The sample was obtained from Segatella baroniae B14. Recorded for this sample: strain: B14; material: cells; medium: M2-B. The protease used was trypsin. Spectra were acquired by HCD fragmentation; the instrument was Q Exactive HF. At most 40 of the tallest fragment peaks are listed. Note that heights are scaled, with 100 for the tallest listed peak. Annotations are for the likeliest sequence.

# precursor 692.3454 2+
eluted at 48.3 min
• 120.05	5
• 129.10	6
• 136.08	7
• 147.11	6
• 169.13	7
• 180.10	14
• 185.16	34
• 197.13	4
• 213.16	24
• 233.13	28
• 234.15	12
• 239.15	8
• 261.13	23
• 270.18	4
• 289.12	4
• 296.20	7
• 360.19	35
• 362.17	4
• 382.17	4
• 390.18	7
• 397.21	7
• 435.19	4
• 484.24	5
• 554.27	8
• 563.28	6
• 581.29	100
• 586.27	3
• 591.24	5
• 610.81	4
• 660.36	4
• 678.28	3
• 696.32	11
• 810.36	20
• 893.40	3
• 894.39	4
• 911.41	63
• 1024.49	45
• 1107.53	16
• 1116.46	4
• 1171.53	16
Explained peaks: 129.10 is y1-H2O | 136.08 is imm. Y | 147.11 is y1 | 185.16 is a2 | 213.16 is b2 | 233.13 is internal-LM[Oxidation]-CO | 234.15 is y2 | 261.13 is internal-LM[Oxidation] | 296.20 is b3-CH4SO | 360.19 is b3 | 362.17 is internal-M[Oxidation]IT | 397.21 is y3 | 435.19 is internal-PSYS | 484.24 is y4 | 554.27 is y10-CH4SO 2+ | 563.28 is y5-H2O | 581.29 is y5 | 586.27 is y10 2+ | 696.32 is y6 | 810.36 is y7 | 893.40 is y8-H2O | 894.39 is y8-NH3 | 911.41 is y8 | 1024.49 is y9 | 1107.53 is y10-CH4SO | 1171.53 is y10
Putative peptide: VLM[Oxidation]ITNDPSYSK (99%)
Formula: C60H98N14O21S; Calculated mass: 1382.6752 Da; Backbone bonds with an ion: 10 of 11; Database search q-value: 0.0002; Source protein: HYDIN/VesB/CFA65-like Ig-like domain-containing protein (PBR_1633, D8DVM6); Protein positions: 337-348; Taxon: Segatella baroniae; Residues the ladder does not order: V1-L2